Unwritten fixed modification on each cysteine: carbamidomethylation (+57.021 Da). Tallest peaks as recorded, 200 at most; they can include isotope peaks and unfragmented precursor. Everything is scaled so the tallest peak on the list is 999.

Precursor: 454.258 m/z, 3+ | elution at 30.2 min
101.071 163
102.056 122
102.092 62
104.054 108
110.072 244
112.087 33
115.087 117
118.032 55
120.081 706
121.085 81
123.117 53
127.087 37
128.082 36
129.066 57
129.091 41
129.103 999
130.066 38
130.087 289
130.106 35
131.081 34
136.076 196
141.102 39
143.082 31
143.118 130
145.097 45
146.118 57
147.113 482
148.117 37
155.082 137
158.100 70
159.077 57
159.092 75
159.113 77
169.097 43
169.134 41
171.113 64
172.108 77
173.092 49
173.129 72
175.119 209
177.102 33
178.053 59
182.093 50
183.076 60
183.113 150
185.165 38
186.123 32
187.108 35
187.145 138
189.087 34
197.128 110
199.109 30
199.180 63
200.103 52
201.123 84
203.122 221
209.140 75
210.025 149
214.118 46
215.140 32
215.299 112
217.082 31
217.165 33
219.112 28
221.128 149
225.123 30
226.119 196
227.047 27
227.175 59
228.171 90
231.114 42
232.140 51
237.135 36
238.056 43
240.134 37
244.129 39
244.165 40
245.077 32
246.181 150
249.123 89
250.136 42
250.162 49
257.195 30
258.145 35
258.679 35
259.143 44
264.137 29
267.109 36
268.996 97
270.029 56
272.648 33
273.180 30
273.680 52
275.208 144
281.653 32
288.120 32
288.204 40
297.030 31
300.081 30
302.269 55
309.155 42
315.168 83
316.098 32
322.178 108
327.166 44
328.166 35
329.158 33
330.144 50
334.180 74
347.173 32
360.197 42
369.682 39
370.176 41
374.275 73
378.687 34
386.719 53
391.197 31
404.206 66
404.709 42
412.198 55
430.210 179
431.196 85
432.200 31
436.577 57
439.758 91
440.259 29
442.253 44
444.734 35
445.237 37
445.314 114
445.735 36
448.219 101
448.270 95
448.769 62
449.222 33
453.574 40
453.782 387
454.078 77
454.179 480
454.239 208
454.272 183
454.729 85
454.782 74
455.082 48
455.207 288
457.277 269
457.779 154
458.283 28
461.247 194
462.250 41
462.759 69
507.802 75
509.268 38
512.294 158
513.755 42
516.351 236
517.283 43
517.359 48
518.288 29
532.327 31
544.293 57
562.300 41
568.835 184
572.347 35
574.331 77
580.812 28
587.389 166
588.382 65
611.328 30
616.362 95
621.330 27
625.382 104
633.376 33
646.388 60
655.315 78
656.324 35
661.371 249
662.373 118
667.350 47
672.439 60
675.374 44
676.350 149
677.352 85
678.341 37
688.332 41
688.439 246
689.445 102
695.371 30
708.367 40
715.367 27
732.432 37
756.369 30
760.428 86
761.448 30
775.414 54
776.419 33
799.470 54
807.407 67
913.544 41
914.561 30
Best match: QAFTPQTAAAVKK 0.99
Modified residues: none; Elemental formula: C61H101N17O18; Monoisotopic mass: 1359.7510 Da; Matched intensity: 36%; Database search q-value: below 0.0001; Observed mass: 1359.752 Da; Order not shown by the fragments: Q1-A2, P5-Q6
Marked peaks: a1 at 101.071; Imm-F at 120.081; Imm-F+i at 121.085; y1-H2O at 129.103; y1-NH3 at 130.087; y1-H2O+i at 130.106; y1 at 147.113; y1+i at 148.117; a2 at 172.108; b2-H2O at 182.093; b2-NH3 at 183.076; b2 at 200.103; internal AAA at 214.118; internal TAA-H2O at 226.119; internal TAA at 244.129; y5-NH3^2 at 250.162; y2-H2O at 257.195; y5^2 at 258.679; y2 at 275.208; internal TPQ-H2O at 309.155; internal TAAA at 315.168; internal TPQ at 327.166; b3-H2O at 329.158; b3-NH3 at 330.144; b3 at 347.173; y3 at 374.275; b4-H2O at 430.210; b4-NH3 at 431.196; b4-NH3+i at 432.200; y4 at 445.314; b4 at 448.219; y9-H2O^2 at 448.270; y9-H2O^2+i at 448.769; b4+i at 449.222; y9^2 at 457.277; y9^2+i at 457.779; y9^2+2i at 458.283; y10^2 at 507.802; y5 at 516.351; y5+i at 517.359; y6 at 587.389; b6-H2O at 655.315; b6-H2O+i at 656.324; y7 at 688.439; y7+i at 689.445; b7-H2O at 756.369; y8-NH3 at 799.470; y9 at 913.544

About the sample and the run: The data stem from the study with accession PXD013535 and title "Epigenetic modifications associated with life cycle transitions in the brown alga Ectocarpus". Organism: Ectocarpus siliculosus. Sample conditions: strain: Ec32; material: histones from isolated nuclei; extract: acid-extracted histones, SDS-PAGE gel band, protease digest. Enzyme: trypsin. Acquired on Q Exactive HF-X with HCD.